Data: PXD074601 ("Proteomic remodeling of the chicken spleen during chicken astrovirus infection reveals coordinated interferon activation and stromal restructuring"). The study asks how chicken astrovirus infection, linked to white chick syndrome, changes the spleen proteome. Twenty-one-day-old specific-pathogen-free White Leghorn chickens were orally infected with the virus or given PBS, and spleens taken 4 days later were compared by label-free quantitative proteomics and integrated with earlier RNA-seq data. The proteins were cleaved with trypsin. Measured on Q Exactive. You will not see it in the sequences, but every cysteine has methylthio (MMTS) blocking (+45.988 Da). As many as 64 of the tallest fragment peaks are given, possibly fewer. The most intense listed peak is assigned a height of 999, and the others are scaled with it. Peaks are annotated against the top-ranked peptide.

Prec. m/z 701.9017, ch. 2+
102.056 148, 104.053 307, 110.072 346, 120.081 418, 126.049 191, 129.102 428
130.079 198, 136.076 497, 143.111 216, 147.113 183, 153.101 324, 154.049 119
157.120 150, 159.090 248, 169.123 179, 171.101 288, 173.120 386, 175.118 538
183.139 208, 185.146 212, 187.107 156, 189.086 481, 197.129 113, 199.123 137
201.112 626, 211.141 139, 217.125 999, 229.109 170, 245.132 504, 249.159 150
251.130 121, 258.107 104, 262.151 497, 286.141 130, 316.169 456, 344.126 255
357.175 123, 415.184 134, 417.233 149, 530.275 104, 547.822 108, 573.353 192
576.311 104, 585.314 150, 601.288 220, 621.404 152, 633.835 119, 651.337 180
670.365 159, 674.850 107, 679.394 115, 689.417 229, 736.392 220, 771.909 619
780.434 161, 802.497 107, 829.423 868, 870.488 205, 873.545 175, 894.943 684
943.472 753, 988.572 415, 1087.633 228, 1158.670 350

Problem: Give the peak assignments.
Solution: 147.113: y1 | 689.417: y6 | 802.497: y7 | 873.545: y8 | 988.572: y9 | 1087.633: y10 | 1158.670: y11 | 245.132: b2 | 316.169: b3 | 129.102: y1-H2O | 102.056: immonium E | 104.053: immonium M

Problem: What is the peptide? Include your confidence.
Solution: MLAVDAITAELKK (0.99)

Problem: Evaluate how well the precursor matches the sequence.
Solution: The theoretical value, m/z 701.9023, yields a relative error of -0.9 ppm.